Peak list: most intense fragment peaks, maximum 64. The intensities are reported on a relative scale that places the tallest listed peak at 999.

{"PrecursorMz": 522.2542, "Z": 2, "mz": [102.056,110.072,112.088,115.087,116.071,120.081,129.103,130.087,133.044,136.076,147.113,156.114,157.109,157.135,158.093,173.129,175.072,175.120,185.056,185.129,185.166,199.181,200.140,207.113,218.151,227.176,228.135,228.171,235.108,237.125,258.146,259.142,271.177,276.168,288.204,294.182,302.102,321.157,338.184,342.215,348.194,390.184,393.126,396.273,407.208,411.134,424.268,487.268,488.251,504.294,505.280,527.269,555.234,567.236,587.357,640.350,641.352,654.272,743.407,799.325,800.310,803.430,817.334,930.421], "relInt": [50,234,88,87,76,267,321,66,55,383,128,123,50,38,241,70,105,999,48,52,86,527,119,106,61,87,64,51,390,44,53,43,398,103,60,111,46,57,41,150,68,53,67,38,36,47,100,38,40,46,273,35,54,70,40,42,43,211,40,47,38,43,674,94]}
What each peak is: 175.120 [y1], 276.168 [y2], 407.208 [y3], 567.236 [y4], 654.272 [y5], 817.334 [y6], 930.421 [y7], 227.176 [b2], 157.109 [y1-H2O], 158.093 [y1-NH3], 259.142 [y2-NH3], 390.184 [y3-NH3], 799.325 [y6-H2O], 800.310 [y6-NH3], 199.181 [a2], 393.126 [internal C[+57.0215]MT], 411.134 [internal YSC[+57.0215]], 112.088 [immonium R-NH3], 133.044 [immonium C(cam)], 136.076 [immonium Y]
Sequence: IIYSC[+57.0215]MTR
Posterior probability: 99%
Other possibilities: none in contention
Modifications: carbamidomethylation on C5
Monoisotopic mass: 1042.4940 Da
Matched intensity: 47%
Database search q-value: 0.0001
Protein: Sterol-4-alpha-carboxylate 3-dehydrogenase ERG26, decarboxylating (NCU02693, Q7SH36)
Organism: Neurospora crassa
Neutral mass: 1042.494 Da

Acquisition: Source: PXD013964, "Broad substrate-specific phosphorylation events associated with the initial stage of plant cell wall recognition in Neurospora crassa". Sample: Neurospora crassa. Experimental condition: strain: FGSC 2489; genotype: wild type; medium: Vogel's salts, pre-grown on 2% sucrose; treatment: D-xylose; dose: 2 mM; time: 2 minute. The peptides come from proteins digested with trypsin. Acquired on Q Exactive.